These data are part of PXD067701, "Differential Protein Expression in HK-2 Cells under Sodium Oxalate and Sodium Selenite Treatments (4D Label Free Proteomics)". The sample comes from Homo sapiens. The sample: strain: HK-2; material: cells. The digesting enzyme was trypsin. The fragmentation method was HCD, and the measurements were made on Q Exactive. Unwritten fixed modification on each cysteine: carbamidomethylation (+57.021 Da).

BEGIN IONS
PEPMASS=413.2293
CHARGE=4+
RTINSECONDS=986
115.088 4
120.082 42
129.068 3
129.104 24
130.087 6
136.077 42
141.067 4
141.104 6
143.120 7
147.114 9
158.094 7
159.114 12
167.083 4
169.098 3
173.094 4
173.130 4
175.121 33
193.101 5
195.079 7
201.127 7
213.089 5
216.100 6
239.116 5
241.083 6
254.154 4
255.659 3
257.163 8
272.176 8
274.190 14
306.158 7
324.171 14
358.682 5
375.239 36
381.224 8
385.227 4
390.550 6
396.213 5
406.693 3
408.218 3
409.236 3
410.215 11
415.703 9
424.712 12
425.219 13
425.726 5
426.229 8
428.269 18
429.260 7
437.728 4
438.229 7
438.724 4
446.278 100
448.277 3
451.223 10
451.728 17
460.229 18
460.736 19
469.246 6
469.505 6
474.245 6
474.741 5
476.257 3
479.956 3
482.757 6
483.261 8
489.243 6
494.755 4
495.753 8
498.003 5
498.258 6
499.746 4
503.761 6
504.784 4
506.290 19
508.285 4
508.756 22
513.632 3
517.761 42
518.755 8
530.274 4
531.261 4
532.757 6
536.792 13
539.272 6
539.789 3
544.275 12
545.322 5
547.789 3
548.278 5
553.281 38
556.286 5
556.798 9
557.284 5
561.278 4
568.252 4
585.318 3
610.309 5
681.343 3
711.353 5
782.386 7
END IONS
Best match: SVHTLSGHTNAVATVR (prob. 99%)
Monoisotopic mass: 1648.8645 Da | Precursor error: +14.3 ppm | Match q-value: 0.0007 | Source protein: Pleiotropic regulator 1 (PLRG1, O43660) | Precursor neutral mass: 1648.888 Da | Peptide ends: one end was not made by the enzyme | Residues the ladder does not order: S1-H3, S6-H8
Explained peaks: 158.094 (y1-NH3) | 159.114 (a2) | 169.098 (b2-H2O) | 173.094 (AT internal) | 173.130 (LS-CO internal) | 175.121 (y1) | 201.127 (LS internal) | 216.100 (TN internal) | 239.116 (HT internal) | 257.163 (y2-NH3) | 274.190 (y2) | 306.158 (b3-H2O) | 324.171 (b3) | 375.239 (y3) | 409.236 (y12^3) | 410.215 (b8^2) | 425.219 (b4) | 428.269 (y4-H2O) | 446.278 (y4) | 451.728 (b9-H2O^2) | 460.736 (b9^2) | 476.257 (y9-NH3^2) | 508.756 (b10-H2O^2) | 517.761 (b10^2) | 544.275 (b11-H2O^2) | 547.789 (y11-H2O^2) | 553.281 (b11^2) | 556.798 (y11^2)